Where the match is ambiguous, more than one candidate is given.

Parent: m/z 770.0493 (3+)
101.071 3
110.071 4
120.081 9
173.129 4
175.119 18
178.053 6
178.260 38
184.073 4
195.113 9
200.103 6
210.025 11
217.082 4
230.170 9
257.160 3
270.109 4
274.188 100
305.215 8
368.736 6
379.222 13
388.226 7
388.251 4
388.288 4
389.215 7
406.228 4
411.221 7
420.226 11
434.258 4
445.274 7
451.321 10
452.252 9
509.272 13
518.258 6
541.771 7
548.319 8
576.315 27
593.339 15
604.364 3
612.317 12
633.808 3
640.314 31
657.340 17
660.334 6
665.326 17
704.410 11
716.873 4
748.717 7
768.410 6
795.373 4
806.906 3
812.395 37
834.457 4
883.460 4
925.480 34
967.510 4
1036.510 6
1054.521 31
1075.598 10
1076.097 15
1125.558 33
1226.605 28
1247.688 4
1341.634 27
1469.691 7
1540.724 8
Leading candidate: M[Oxidation]GMK[TMTpro]AQDTAELFFEDVR - possible or MGM[Oxidation]K[TMTpro]AQDTAELFFEDVR - possible
Observed mass: 2307.126 Da
Annotation, assuming the first: y2 274.188 | y6 812.395 | y7 925.480 | y9 1125.558 | y8 1054.521 | y10 1226.605 | y11 1341.634 | y1 175.119 | y5 665.326 | b4-CH4SO 704.410 | b5^2 420.226 | imm. F 120.081 | y3^2 195.113 | whole tag 305.215 | y13 1540.724 | b5-H2O^2 411.221 | y12 1469.691 | b7^2 541.771 | p-CH4SO^3 748.717 | y3 389.215 | y4 518.258 | y8-H2O 1036.510 | b4 768.410 | internal-AQ 200.103 | internal-DT 217.082 | b6 967.510 | y6-NH3 795.373 | imm. Q 101.071 | y2-NH3 257.160

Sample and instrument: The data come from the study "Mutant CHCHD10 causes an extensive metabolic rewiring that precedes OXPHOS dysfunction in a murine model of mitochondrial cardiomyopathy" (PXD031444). Organism of origin: Mus musculus. Recorded for this sample: material: heart. Enzyme: trypsin. Mass spectrometer Orbitrap Fusion Lumos, fragmentation HCD.